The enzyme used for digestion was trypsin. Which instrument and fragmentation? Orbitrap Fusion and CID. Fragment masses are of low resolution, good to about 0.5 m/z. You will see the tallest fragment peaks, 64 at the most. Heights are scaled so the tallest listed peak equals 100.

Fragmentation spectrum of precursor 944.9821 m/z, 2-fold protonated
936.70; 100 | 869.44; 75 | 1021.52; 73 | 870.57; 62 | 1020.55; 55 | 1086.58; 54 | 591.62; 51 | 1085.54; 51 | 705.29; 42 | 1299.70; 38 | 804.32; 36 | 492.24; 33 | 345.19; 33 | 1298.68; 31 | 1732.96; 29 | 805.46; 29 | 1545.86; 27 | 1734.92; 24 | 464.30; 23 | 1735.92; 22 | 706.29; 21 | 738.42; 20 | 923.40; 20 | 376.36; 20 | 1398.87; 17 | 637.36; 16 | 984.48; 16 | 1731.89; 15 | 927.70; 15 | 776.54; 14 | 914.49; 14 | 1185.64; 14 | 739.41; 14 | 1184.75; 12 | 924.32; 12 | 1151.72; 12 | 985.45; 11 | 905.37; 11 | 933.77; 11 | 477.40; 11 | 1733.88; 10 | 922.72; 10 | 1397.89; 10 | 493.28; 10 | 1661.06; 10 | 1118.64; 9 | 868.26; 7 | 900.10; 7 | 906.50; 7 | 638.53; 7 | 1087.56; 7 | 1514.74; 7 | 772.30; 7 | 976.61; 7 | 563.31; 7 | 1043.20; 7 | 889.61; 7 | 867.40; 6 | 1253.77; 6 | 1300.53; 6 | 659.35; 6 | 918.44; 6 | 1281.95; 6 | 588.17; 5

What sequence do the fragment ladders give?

The precursor ion at m/z 944.9821 carries charge 2+, so its neutral mass is 1887.950 Da.

The y ladder begins at 19.018 (water plus a proton) and is read from the C-terminus:
y1 376.36: +357.34 = K(+229.16)
y2 477.40: +101.04 = T
y3 637.36: +159.96 = C(+57.02)
y4 738.42: +101.06 = T
y5 869.44: +131.02 = M
y6 984.48: +115.04 = D
y7 1085.54: +101.06 = T
y8 1184.75: +99.21 = V
y9 1298.68: +113.93 = N
y10 1397.89: +99.21 = V
MH+ minus the last y ion: 491.07 = possibly D + F, or D + M(+15.99), or M + M, or V + Y, after taking off the terminal +229.16 (order not shown)

b ions read from the N-terminal end; the starting point is a proton (1.007):
b1 345.19: +344.18 = D with the terminal +229.16
b2 492.24: +147.05 = F
b4 705.29: +213.05 = possibly G + R, or N + V (order not shown)
b5 804.32: +99.03 = V
b6 905.37: +101.05 = T
b7 1020.55: +115.18 = D
b8 1151.72: +131.17 = M

With a calculated mass of 1887.948 Da, [TMT6plex]-DFVNVTDMTC[Carbamidomethyl]TK[TMT6plex] is the matched peptide.

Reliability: very strong
Fragment assignments: 345.19 = b1 | 376.36 = y1 | 464.30 = a2 | 477.40 = y2 | 492.24 = b2 | 493.28 = b2 13C | 563.31 = a3 | 637.36 = y3 | 638.53 = y3 13C | 705.29 = b4 | 706.29 = b4 13C | 738.42 = y4 | 776.54 = a5 | 804.32 = b5 | 869.44 = y5 | 905.37 = b6 | 906.50 = b6 13C | 984.48 = y6 | 985.45 = y6 13C | 1020.55 = b7 | 1085.54 = y7 | 1151.72 = b8 | 1184.75 = y8 | 1298.68 = y9 | 1397.89 = y10